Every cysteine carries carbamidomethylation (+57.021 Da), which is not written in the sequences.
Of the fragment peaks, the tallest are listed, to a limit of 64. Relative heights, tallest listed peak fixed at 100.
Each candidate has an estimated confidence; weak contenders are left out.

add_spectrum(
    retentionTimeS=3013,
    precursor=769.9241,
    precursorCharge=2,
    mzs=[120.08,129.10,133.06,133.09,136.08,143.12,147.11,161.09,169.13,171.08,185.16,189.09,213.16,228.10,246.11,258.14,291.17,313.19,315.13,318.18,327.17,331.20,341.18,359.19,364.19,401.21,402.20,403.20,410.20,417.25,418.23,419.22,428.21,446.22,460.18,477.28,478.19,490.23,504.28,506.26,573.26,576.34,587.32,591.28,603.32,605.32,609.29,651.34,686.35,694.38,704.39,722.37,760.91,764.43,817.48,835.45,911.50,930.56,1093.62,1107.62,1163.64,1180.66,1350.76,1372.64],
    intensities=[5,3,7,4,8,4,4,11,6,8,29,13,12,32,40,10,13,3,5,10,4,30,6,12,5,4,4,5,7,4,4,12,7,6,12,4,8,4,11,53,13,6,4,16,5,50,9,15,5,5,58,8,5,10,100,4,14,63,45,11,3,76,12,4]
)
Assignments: 129.10 y1-H2O, 136.08 imm Y, 147.11 y1, 161.09 a2, 171.08 b2-H2O, 185.16 internal-LV-CO, 189.09 b2, 213.16 internal-LV, 228.10 b3-H2O, 246.11 b3, 258.14 internal-SGL, 291.17 y3, 331.20 a4, 341.18 b4-H2O, 359.19 b4, 364.19 internal-LSY, 402.20 y4-NH3, 418.23 a5, 419.22 y4, 428.21 b5-H2O, 446.22 b5, 506.26 y5, 587.32 y6-H2O, 591.28 b6-H2O, 605.32 y6, 609.29 b6, 694.38 a7, 704.39 y7, 722.37 b7, 760.91 parent-H2O^2, 817.48 y8, 835.45 b8, 930.56 y9, 1093.62 y10, 1180.66 y11, 1350.76 y13
Potential peptides:
  TSGLSYILVVSQGSK | 0.99
Modified residues: none; Formula: C68H115N17O23; Theoretical neutral mass: 1537.8352 Da; Protein match: Thioredoxin domain-containing protein 3 (NME8, Q8N427)

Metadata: The sample was sourced from Homo sapiens. Fragmentation used: HCD.